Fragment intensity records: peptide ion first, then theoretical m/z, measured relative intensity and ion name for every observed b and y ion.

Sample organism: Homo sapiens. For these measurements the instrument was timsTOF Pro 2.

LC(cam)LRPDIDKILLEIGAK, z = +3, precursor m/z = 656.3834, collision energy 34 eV
492.826 ... 55 y9^2+
543.307 ... 46 b4
556.300 ... 48 b9^2+
612.842 ... 84 b10^2+
630.382 ... 59 y6
669.384 ... 47 b11^2+
712.922 ... 49 y13^2+
743.466 ... 47 y7
755.387 ... 29 b6
856.550 ... 40 y8
868.471 ... 46 b7
911.019 ... 100 b16^2+
983.498 ... 44 b8
1099.672 ... 7 y10

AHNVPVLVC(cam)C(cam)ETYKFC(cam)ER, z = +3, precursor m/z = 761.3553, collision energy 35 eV
323.146 ... 40 b3
415.748 ... 60 b8^2+
422.215 ... 55 b4
502.237 ... 100 y7^2+
611.261 ... 31 y4
726.789 ... 45 y10^2+
731.420 ... 10 b7
739.356 ... 19 y5
830.488 ... 20 b8
882.399 ... 32 y13^2+
902.419 ... 26 y6
930.926 ... 25 y14^2+
980.460 ... 57 y15^2+
1003.467 ... 20 y7
1037.481 ... 35 y16^2+
1292.540 ... 24 y9
1452.570 ... 17 y10

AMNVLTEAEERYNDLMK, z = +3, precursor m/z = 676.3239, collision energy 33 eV
317.128 ... 43 b3
416.196 ... 23 b4
529.280 ... 37 b5
634.801 ... 45 y10^2+
699.322 ... 35 y11^2+
749.846 ... 53 y12^2+
806.388 ... 100 y13^2+
855.922 ... 11 y14^2+
912.943 ... 87 y15^2+
978.464 ... 51 y16^2+
1068.514 ... 19 y8
1397.637 ... 55 y11

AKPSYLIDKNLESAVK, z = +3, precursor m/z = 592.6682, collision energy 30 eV
380.714 ... 24 y7^2+
502.275 ... 24 y9^2+
533.293 ... 14 y5
547.287 ... 18 b5
558.817 ... 16 y10^2+
615.359 ... 23 y11^2+
646.377 ... 12 y6
660.372 ... 15 b6
696.890 ... 21 y12^2+
740.406 ... 19 y13^2+
760.420 ... 12 y7
773.456 ... 16 b7
788.933 ... 100 y14^2+
888.483 ... 12 b8
888.515 ... 13 y8
1003.542 ... 18 y9
1116.626 ... 5 y10

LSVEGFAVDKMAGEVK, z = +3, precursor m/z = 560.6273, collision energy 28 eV
429.234 ... 41 b4
432.245 ... 47 y4
486.256 ... 54 b5
503.282 ... 41 y5
524.279 ... 40 y10^2+
597.813 ... 61 y11^2+
624.818 ... 38 b12^2+
626.324 ... 44 y12^2+
633.324 ... 26 b6
634.323 ... 23 y6
690.845 ... 86 y13^2+
740.379 ... 55 y14^2+
762.418 ... 6 y7
783.895 ... 100 y15^2+
877.445 ... 53 y8
976.513 ... 23 y9
1047.550 ... 33 y10
1251.640 ... 29 y12

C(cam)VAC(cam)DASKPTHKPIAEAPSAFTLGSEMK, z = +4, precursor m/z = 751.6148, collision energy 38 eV
260.106 ... 45 b2
331.143 ... 31 b3
494.228 ... 38 y4
551.249 ... 53 y5
584.289 ... 70 y11^2+
606.201 ... 36 b5
619.808 ... 37 y12^2+
664.333 ... 74 y6
677.238 ... 23 b6
764.270 ... 12 b7
765.381 ... 70 y7
776.390 ... 39 y15^2+
783.382 ... 36 b14^2+
883.422 ... 100 b16^2+
892.365 ... 29 b8
912.450 ... 54 y8
918.940 ... 31 b17^2+
983.487 ... 28 y9
1046.501 ... 44 b20^2+
1056.543 ... 31 y20^2+
1070.519 ... 13 y10
1167.571 ... 36 y11
1170.559 ... 18 b22^2+
1227.525 ... 19 b11
1238.609 ... 28 y12
1367.651 ... 9 y13
1438.688 ... 30 y14

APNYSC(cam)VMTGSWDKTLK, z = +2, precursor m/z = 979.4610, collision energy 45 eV
260.197 ... 100 y2
446.203 ... 66 b4
489.340 ... 85 y4
533.235 ... 69 b5
792.334 ... 37 b7
877.478 ... 16 y7
923.375 ... 35 b8
934.499 ... 37 y8
1024.423 ... 52 b9
1035.547 ... 64 y9
1081.444 ... 79 b10
1166.587 ... 39 y10
1265.656 ... 42 y11
1512.719 ... 8 y13

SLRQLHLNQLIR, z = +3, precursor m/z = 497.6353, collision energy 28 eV
368.217 ... 100 b6^2+
378.740 ... 42 y6^2+
401.287 ... 30 y3
424.759 ... 21 b7^2+
447.269 ... 21 y7^2+
481.780 ... 37 b8^2+
485.283 ... 17 b4
529.346 ... 64 y4
545.809 ... 34 b9^2+
598.367 ... 34 b5
602.352 ... 54 b10^2+
643.389 ... 37 y5
658.893 ... 38 b11^2+
735.426 ... 29 b6
756.473 ... 40 y6
893.532 ... 10 y7

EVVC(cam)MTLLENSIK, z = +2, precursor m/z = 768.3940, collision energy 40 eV
229.118 ... 57 b2
461.272 ... 60 y4
488.217 ... 42 b4
590.314 ... 88 y5
619.258 ... 44 b5
703.398 ... 60 y6
720.305 ... 42 b6
816.483 ... 45 y7
917.530 ... 75 y8
946.474 ... 36 b8
1048.571 ... 72 y9
1075.516 ... 69 b9
1208.601 ... 37 y10
1307.670 ... 100 y11

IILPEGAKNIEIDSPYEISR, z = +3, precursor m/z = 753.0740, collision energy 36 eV
227.175 ... 28 b2
262.151 ... 46 y2
340.259 ... 47 b3
382.701 ... 42 y6^2+
426.217 ... 34 y7^2+
468.779 ... 47 b9^2+
525.321 ... 21 b10^2+
589.843 ... 48 b11^2+
646.385 ... 36 b12^2+
667.341 ... 26 y5
694.413 ... 34 b7
703.898 ... 31 b13^2+
764.394 ... 81 y6
782.404 ... 37 y13^2+
846.434 ... 33 y15^2+
851.426 ... 42 y7
910.955 ... 37 y16^2+
936.551 ... 15 b9
959.481 ... 100 y17^2+
966.453 ... 40 y8
1016.023 ... 74 y18^2+
1072.565 ... 28 y19^2+
1079.537 ... 37 y9
1178.678 ... 17 b11
1208.579 ... 20 y10
1291.762 ... 17 b12
1406.789 ... 19 b13